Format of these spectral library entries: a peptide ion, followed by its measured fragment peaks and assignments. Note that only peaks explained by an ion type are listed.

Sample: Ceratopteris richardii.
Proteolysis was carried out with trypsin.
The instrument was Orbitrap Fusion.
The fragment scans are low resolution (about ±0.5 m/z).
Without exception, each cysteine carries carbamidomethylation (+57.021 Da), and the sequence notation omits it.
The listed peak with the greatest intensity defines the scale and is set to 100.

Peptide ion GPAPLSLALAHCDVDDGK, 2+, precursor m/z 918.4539
806.1 100 y15++
808.0 37 y7+
809.1 13 y7+ 13C
816.9 33 b16++
820.4 18 b9+
891.4 26 b10+
909.8 31 precursor-H2O++
945.4 22 y8+
1016.4 15 y9+
1129.6 16 y10+
1200.5 38 y11+
1201.6 13 y11+ 13C
1303.5 23 b13+
1313.5 19 y12+
1517.5 32 b15+
1518.7 14 b15+ 13C
1632.7 15 b16+
Est. probability: 0.99

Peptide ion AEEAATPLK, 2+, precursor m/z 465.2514
173.0 12 a2+
201.1 33 b2+
330.1 15 b3+
357.2 23 y3+
365.1 12 y7++
383.2 5 b4-H2O+
401.2 15 b4+
456.1 66 precursor-H2O++
458.3 34 y4+
459.3 6 y4+ 13C
529.4 20 y5+
530.3 5 y5+ 13C
573.3 12 b6+
574.4 5 b6+ 13C
600.3 36 y6+
601.3 12 y6+ 13C
729.4 100 y7+
730.4 40 y7+ 13C
783.4 7 b8+
784.4 4 b8+ 13C
Est. probability: 0.99

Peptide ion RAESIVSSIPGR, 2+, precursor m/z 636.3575
228.1 14 b2+
312.1 12 y3-NH3+
372.2 40 b7++
458.3 12 y9++
627.5 100 precursor-H2O++
715.4 11 y7+
726.5 10 b7-NH3+
812.3 8 b8-H2O+
915.5 24 y9+
916.5 17 y9+ 13C
943.5 21 b9+
1044.4 11 y10+
1098.5 10 y11-NH3+
Est. probability: 0.95

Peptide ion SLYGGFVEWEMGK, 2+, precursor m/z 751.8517
607.4 14 b6-H2O+
650.4 15 y5+
651.9 100 y11++
724.5 18 b7+
742.5 51 precursor-H2O++
779.2 16 y6+
878.4 22 y7+
1139.4 35 y10+
1140.5 29 y10+ 13C
1302.5 17 y11+
Est. probability: 0.98

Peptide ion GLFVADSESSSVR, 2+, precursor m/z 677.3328
318.2 15 b3+
389.2 12 a4+
417.3 11 b4+
448.2 20 y4+
535.5 15 y5+
592.1 41 y11++
664.3 16 y6+
668.1 100 precursor-H2O++
819.4 16 b8+
866.5 37 y8+
867.4 12 y8+ 13C
906.5 24 b9+
937.4 66 y9+
938.3 14 y9+ 13C
1036.5 24 y10+
Est. probability: 0.99